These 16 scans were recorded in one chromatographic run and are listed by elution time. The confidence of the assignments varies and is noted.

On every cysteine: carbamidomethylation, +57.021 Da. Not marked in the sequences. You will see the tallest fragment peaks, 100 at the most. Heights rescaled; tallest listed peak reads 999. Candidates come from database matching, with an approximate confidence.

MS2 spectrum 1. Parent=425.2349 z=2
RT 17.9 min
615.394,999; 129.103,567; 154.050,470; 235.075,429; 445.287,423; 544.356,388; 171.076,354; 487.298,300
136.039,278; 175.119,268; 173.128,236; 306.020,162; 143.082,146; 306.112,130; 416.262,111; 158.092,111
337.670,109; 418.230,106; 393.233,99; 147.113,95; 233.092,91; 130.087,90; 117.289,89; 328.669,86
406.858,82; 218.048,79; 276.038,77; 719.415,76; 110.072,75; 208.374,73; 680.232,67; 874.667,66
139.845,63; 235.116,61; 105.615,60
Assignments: {"129.103": "y_1-H2O+", "130.087": "y_1-NH3+", "147.113": "y_1+", "171.076": "b_2-CH4SO+", "235.075": "b_2+", "306.112": "b_3+", "393.233": "parent-CH4SO++", "445.287": "y_4+", "544.356": "y_5+", "615.394": "y_6+"}
Match: SM[Oxidation]AVAARK
Chance of being right: 0.99
Modified residues: oxidation on M2; Observed mass: 848.455 Da

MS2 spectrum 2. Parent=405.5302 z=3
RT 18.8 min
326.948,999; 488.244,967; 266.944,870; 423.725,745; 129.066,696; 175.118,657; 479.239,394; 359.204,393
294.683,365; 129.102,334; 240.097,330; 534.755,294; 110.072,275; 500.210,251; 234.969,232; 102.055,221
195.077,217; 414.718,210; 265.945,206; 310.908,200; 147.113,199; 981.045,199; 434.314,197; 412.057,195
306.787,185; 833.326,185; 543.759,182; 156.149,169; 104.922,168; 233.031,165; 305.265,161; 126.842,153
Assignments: {"102.055": "imm. E", "175.118": "y_1+", "240.097": "b_2+", "294.683": "y_4++", "359.204": "y_5++", "414.718": "y_6-H2O++", "423.725": "y_6++", "479.239": "y_7-H2O++", "488.244": "y_7++", "543.759": "y_8-NH3++"}
Match: [Gln->pyro-Glu]-QQEEEERKR
Chance of being right: 0.99
Modified residues: cyclisation to pyroglutamate on the N-terminus; Observed mass: 1213.569 Da

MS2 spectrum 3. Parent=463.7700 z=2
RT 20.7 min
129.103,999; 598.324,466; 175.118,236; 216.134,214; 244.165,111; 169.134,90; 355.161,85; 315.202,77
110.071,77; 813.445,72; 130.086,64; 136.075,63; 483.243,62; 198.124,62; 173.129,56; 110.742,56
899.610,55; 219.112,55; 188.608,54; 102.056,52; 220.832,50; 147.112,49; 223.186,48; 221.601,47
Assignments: {"102.056": "imm. E", "129.103": "y_1-H2O+", "130.086": "y_1-NH3+", "147.112": "y_1+", "173.129": "a_2+", "244.165": "y_2+", "315.202": "y_3+", "355.161": "internal PGEA", "598.324": "y_6+", "813.445": "y_8+"}
Match: ISKPGEAPK
Chance of being right: 0.99
Modified residues: none; Observed mass: 925.525 Da

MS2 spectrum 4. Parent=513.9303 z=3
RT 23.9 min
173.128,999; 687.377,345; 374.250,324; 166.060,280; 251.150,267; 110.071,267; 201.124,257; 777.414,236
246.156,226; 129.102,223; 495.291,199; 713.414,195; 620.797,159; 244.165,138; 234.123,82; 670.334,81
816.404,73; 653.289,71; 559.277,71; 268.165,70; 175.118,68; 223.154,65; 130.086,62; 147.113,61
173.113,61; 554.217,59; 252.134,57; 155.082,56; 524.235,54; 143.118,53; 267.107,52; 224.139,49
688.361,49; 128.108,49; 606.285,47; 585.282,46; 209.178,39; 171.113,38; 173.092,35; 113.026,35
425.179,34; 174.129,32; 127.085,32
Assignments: {"110.071": "imm. H", "129.102": "y_1-H2O+", "130.086": "y_1-NH3+", "143.118": "internal VA-CO", "147.113": "y_1+", "155.082": "internal AT-H2O", "171.113": "internal VA", "173.092": "internal AT", "173.128": "a_2+", "174.129": "a_2+ M+1", "201.124": "b_2+", "267.107": "internal HE", "374.250": "y_3+", "425.179": "internal ATDH", "585.282": "y_10++", "620.797": "y_11++", "670.334": "y_12++", "687.377": "y_6+"}
Match: SIVATDHEPTDARK
Chance of being right: 0.90
Modified residues: none; Observed mass: 1538.769 Da

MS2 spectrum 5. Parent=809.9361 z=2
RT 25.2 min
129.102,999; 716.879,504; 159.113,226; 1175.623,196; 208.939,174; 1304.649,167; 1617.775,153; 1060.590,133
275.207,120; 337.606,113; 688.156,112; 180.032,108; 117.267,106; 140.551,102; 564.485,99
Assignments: {"129.102": "y_1-H2O+", "159.113": "a_2+", "275.207": "y_2+", "716.879": "y_12++", "1060.590": "y_9+", "1175.623": "y_10+", "1304.649": "y_11+"}
Match: SVKEDSNLTLQEKK
Chance of being right: 0.90
Modified residues: none; Observed mass: 1617.858 Da

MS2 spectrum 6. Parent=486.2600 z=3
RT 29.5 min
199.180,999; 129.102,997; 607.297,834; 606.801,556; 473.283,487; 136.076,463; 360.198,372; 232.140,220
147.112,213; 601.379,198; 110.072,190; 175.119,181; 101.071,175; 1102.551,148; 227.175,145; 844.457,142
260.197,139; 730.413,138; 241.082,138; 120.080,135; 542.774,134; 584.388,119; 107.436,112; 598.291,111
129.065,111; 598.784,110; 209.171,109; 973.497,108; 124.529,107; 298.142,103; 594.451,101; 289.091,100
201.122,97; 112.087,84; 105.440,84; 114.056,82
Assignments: {"101.071": "imm. Q", "112.087": "imm. R-NH3", "175.119": "y_1+", "199.180": "a_2+", "227.175": "b_2+", "232.140": "y_2+", "360.198": "y_3+", "473.283": "y_4+", "542.774": "y_9-H2O++", "601.379": "y_5+", "606.801": "y_10-H2O++", "607.297": "y_10-NH3++", "730.413": "y_6+", "844.457": "y_7+", "973.497": "y_8+", "1102.551": "y_9+"}
Match: LLQEENEKLQGR
Chance of being right: 0.90
Modified residues: none; Observed mass: 1455.758 Da

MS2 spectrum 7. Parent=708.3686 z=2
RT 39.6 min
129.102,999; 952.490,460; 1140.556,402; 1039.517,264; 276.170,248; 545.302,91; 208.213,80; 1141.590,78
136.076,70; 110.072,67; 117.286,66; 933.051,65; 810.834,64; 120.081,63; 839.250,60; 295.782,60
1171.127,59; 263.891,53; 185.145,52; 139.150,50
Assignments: {"120.081": "imm. F", "136.076": "imm. Y", "276.170": "b_2+", "545.302": "y_5+", "952.490": "y_8+", "1039.517": "y_9+", "1140.556": "y_10+"}
Match: FKTSPYFPTTAR
Chance of being right: 0.90
Modified residues: none; Observed mass: 1414.723 Da

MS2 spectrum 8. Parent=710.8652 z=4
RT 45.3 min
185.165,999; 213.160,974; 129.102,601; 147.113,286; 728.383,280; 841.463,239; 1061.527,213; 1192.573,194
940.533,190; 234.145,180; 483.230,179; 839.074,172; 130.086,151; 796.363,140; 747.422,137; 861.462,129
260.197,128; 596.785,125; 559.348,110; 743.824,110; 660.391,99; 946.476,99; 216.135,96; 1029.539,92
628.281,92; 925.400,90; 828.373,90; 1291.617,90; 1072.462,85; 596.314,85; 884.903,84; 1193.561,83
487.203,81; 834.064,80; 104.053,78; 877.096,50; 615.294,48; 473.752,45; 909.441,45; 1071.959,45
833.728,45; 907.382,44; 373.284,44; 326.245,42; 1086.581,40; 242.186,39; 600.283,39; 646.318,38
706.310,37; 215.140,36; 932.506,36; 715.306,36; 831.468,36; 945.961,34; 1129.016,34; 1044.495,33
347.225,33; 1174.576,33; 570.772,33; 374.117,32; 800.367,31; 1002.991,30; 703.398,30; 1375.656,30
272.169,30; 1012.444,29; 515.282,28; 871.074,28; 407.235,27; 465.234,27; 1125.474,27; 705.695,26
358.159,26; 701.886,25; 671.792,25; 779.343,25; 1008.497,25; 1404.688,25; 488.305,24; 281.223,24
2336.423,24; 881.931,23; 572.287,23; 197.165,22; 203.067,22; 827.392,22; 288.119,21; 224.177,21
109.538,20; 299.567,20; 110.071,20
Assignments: {"129.102": "y_1-H2O+", "130.086": "y_1-NH3+", "147.113": "y_1+", "185.165": "a_2+", "203.067": "internal DS", "213.160": "b_2+", "216.135": "internal SK", "260.197": "y_2+", "288.119": "internal TAD", "326.245": "b_3+", "347.225": "b_6++", "373.284": "y_3+", "483.230": "internal PNRD", "488.305": "y_4+", "515.282": "y_10++", "559.348": "y_5+", "660.391": "y_6+", "747.422": "y_7+", "839.074": "y_24+++", "861.462": "y_8+", "909.441": "y_18-NH3++", "932.506": "y_9+", "945.961": "b_18-H2O++", "1029.539": "y_10+", "1086.581": "y_11+", "1375.656": "y_14+"}
Match: LVIPNRDPTDESKDSSGPANSTADLLK
Chance of being right: 0.99
Modified residues: none; Observed mass: 2839.432 Da
Likely also present: KLEDEILVMDDQNNKLSK, charge 3, m/z 711.37; its peaks: y_2+ 234.145, b_2+ 242.186, b_5+ 615.294, b_6+ 728.383, y_7+ 831.468, b_7+ 841.463, b_8+ 940.533, y_9+ 1061.527

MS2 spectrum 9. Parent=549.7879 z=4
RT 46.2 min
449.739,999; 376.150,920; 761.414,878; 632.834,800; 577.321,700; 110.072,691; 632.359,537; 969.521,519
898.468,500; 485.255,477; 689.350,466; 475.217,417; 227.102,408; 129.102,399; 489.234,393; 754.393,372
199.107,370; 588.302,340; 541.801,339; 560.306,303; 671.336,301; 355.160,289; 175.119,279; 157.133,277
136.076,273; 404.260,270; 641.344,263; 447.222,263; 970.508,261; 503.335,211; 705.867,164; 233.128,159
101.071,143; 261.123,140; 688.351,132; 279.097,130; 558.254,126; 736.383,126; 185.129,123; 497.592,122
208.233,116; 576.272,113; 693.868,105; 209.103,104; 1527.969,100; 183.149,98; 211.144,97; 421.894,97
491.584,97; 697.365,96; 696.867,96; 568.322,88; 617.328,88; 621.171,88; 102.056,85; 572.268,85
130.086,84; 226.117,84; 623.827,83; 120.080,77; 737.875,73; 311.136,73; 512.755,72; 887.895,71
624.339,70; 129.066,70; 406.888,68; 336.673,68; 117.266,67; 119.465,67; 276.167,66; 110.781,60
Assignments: {"101.071": "imm. Q", "102.056": "imm. E", "110.072": "imm. H", "136.076": "imm. Y", "157.133": "internal AL-CO", "175.119": "y_1+", "183.149": "a_2+", "185.129": "internal AL", "199.107": "internal TP", "209.103": "internal AH", "211.144": "b_2+", "227.102": "internal PE", "233.128": "internal PY-CO", "261.123": "internal PY", "276.167": "y_2+", "279.097": "internal YD", "355.160": "internal PEQ", "376.150": "internal PYD", "404.260": "y_3+", "449.739": "y_7++", "475.217": "internal PYDV", "485.255": "y_8++", "489.234": "b_4+", "503.335": "y_4+", "541.801": "y_9++", "560.306": "a_5+", "577.321": "y_10++", "588.302": "b_5+", "632.834": "y_11-NH3++", "641.344": "y_11++", "671.336": "b_6-H2O+", "689.350": "b_6+", "696.867": "y_12-H2O++", "697.365": "y_12-NH3++", "705.867": "y_12++", "754.393": "y_13++", "761.414": "y_6+", "898.468": "y_7+", "969.521": "y_8+"}
Match: LPYDVTPEQALAHEEVKTR
Chance of being right: 0.98
Modified residues: none; Observed mass: 2195.122 Da

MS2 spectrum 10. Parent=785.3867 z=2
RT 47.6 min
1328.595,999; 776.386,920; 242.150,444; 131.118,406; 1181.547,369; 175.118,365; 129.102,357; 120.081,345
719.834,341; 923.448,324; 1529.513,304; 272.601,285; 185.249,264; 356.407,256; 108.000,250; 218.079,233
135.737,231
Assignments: {"120.081": "imm. F", "175.118": "y_1+", "242.150": "b_2+", "719.834": "y_13-H2O++", "776.386": "y_7+", "923.448": "y_8+", "1181.547": "y_11+"}
Match: IQFGNSFSNSEALR
Chance of being right: 0.90
Modified residues: none; Observed mass: 1568.759 Da

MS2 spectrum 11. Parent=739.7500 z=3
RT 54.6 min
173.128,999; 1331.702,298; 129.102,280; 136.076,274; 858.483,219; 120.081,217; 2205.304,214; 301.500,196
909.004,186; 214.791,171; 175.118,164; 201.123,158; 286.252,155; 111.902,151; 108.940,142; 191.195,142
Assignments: {"173.128": "a_2+", "175.118": "y_1+", "201.123": "b_2+", "858.483": "y_15++", "909.004": "y_16++", "1331.702": "y_11+"}
Match: SISITSALLTEKDAELEKLR
Chance of being right: 0.90
Modified residues: none; Observed mass: 2216.228 Da

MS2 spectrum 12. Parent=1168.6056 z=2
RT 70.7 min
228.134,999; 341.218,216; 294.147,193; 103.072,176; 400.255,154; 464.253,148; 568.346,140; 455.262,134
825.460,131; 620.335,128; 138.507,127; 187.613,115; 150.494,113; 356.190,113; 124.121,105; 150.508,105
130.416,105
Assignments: {"228.134": "b_2+", "294.147": "y_2+", "341.218": "b_3+", "356.190": "internal QLN", "400.255": "y_4-CH4SO+", "455.262": "b_4+", "464.253": "y_4+", "568.346": "b_5+", "620.335": "y_6+"}
Match: VQLNIQDLLQMQYEGVAVM[Oxidation]K
Chance of being right: 0.90
Modified residues: oxidation on M19; Observed mass: 2335.197 Da

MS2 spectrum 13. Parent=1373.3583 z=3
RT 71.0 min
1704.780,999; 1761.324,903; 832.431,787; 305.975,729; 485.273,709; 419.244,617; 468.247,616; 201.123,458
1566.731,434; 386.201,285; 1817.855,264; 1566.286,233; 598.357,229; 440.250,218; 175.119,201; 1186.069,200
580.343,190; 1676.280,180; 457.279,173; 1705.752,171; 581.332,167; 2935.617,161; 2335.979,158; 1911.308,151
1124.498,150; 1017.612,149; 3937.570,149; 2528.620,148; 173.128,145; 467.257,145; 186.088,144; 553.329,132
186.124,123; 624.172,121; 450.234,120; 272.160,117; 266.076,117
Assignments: {"173.128": "a_2+", "175.119": "y_1+", "186.088": "internal AN", "186.124": "internal GK", "201.123": "b_2+", "272.160": "b_3+", "386.201": "b_4+", "419.244": "y_3+", "457.279": "a_5+", "467.257": "b_5-H2O+", "468.247": "b_5-NH3+", "485.273": "b_5+", "580.343": "b_6-H2O+", "581.332": "b_6-NH3+", "598.357": "b_6+", "832.431": "y_7+"}
Match: SLANVILGGYGTTSTAGGKPMEISGTHTEINLDNAIDMIR
Chance of being right: 0.60
Runners-up: anything else 0.40
Observed mass: 4117.053 Da

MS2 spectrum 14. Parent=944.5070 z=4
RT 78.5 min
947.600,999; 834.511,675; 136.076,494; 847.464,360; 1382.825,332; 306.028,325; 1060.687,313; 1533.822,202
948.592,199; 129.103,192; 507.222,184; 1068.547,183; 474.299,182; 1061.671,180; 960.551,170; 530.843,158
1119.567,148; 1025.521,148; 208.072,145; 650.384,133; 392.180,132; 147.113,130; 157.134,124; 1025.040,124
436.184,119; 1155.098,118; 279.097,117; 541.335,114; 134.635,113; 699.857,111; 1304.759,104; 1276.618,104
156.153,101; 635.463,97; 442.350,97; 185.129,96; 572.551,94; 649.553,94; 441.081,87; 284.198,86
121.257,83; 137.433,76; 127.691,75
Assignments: {"129.103": "y_1-H2O+", "136.076": "imm. Y", "147.113": "y_1+", "157.134": "a_2+", "185.129": "b_2+", "279.097": "internal YD", "284.198": "internal ILG", "392.180": "internal LYD", "474.299": "b_9++", "530.843": "b_10++", "541.335": "b_5+", "834.511": "b_8+", "847.464": "y_8+", "947.600": "b_9+", "960.551": "y_9+", "1025.040": "y_19++", "1060.687": "b_10+", "1068.547": "y_20++", "1276.618": "y_24++", "1533.822": "y_14+"}
Match: AILKDPPVILYDEATSSLDSITEETILGAMKDVVK
Chance of being right: 0.90
Modified residues: none; Observed mass: 3773.999 Da

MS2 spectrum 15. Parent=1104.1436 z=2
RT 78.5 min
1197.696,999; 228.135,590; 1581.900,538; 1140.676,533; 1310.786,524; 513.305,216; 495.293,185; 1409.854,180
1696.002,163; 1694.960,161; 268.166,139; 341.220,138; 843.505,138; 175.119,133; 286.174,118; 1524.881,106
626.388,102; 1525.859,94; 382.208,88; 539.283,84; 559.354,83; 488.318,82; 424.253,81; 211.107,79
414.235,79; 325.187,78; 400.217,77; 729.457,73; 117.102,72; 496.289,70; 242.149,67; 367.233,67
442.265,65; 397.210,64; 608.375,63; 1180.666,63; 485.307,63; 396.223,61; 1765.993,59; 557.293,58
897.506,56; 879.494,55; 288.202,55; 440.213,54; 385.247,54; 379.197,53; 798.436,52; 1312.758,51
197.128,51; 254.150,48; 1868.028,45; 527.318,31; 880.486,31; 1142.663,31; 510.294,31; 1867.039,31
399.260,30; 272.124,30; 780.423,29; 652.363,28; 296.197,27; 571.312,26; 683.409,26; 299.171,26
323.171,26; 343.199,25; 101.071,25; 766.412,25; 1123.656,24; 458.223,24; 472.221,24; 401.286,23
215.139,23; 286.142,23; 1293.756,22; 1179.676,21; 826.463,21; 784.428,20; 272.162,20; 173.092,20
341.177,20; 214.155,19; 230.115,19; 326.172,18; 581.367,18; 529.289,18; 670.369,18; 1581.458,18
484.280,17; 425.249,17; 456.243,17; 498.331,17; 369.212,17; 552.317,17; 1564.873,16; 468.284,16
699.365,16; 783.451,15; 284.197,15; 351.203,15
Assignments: {"101.071": "imm. Q", "173.092": "internal TA", "175.119": "y_1+", "197.128": "internal IT-H2O", "211.107": "b_2-NH3+", "214.155": "internal QI-CO", "215.139": "internal IT", "228.135": "b_2+", "242.149": "internal QI", "254.150": "internal LAS-H2O", "268.166": "internal LGP", "272.124": "internal GDV", "272.162": "internal LAS", "286.142": "internal IGD", "286.174": "internal ITA", "288.202": "y_2+", "325.187": "internal QIT-H2O", "341.220": "b_3+", "343.199": "internal QIT", "367.233": "internal VLGP", "385.247": "internal LASL", "399.260": "internal ITAI", "401.286": "y_3+", "414.235": "internal QITA", "424.253": "b_4-H2O+", "442.265": "b_4+", "485.307": "a_5+", "488.318": "y_4+", "495.293": "b_5-H2O+", "513.305": "b_5+", "559.354": "y_5+", "608.375": "b_6-H2O+", "626.388": "b_6+", "683.409": "b_7+", "729.457": "y_7+", "780.423": "b_8-H2O+", "798.436": "b_8+", "826.463": "y_8-NH3+", "843.505": "y_8+", "879.494": "b_9-H2O+", "880.486": "b_9-NH3+", "897.506": "b_9+", "1123.656": "y_11-NH3+", "1140.676": "y_11+", "1179.676": "y_12-H2O+", "1180.666": "y_12-NH3+", "1197.696": "y_12+", "1293.756": "y_13-NH3+", "1310.786": "y_13+", "1409.854": "y_14+", "1524.881": "y_15+", "1564.873": "y_16-NH3+", "1581.900": "y_16+", "1694.960": "y_17+", "1765.993": "y_18+", "1867.039": "y_19+", "1868.028": "y_19+ M+1"}
Match: VQITAIGDVLGPSINGLASLIR
Chance of being right: 0.99
Modified residues: none; Observed mass: 2206.273 Da

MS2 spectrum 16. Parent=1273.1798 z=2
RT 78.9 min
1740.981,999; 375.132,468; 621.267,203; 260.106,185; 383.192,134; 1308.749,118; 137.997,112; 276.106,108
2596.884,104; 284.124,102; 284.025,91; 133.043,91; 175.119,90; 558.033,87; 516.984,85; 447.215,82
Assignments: {"133.043": "imm. C(cam)", "175.119": "y_1+", "260.106": "internal VC", "375.132": "b_3+", "621.267": "b_5+", "1308.749": "y_12+"}
Match: DVCVFLAPTFSGLTSISTFLLTR
Chance of being right: 0.60
Runners-up: anything else 0.40
Observed mass: 2544.345 Da

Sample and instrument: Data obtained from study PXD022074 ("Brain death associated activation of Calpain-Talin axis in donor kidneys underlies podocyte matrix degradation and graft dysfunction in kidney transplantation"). Derived from Homo sapiens. Biopsies homogenised in RIPA with inhibitors; pools of five per outcome separated by SDS-PAGE, lanes cut into horizontal slices, in-gel reduction, alkylation and trypsin digestion; nano-UHPLC-MS/MS on Q Exactive HF, label-free. Enzyme used for proteolysis: trypsin. Measured on Q Exactive HF.